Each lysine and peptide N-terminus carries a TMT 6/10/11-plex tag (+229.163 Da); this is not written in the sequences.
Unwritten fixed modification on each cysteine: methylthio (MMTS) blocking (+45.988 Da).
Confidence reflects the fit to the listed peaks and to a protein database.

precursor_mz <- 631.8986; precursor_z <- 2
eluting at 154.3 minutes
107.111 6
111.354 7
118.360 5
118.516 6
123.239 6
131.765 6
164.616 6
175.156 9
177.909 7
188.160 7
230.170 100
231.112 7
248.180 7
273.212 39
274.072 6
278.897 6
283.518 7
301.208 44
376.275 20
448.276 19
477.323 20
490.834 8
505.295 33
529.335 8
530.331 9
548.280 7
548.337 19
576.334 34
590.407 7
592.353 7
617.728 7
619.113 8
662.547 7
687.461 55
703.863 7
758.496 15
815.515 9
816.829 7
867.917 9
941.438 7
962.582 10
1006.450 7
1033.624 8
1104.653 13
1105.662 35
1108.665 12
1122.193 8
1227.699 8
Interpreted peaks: 230.17 [intact tag], 273.21 [a1], 301.21 [b1], 376.28 [y1], 448.28 [b2], 477.32 [y2], 505.30 [b3], 548.34 [a4], 576.33 [b4], 590.41 [y3], 687.46 [y4], 758.50 [y5], 815.52 [y6], 962.58 [y7]
Likeliest peptide: AFGAPLTK
P(correct): 0.99
Not ruled out: -
Elemental formula: C54[13C]8H101N11[15N]2O14
Precursor error: +2.1 ppm
Intensity explained: 60%
Backbone bonds with an ion: 7 of 7
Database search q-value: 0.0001
Taxon: Oryctolagus cuniculus
Measured neutral mass: 1261.783 Da
Residues whose order the peaks leave open: none

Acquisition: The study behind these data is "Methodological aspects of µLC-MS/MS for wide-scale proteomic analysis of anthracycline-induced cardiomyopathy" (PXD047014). Material from Oryctolagus cuniculus was analysed. The sample: strain: New Zealand White; material: left ventricular myocardium; tmt channels: daunorubicin-treated and saline control, 3 animals each. Digestion: trypsin. MS2 spectra: HCD, acquired on Q Exactive.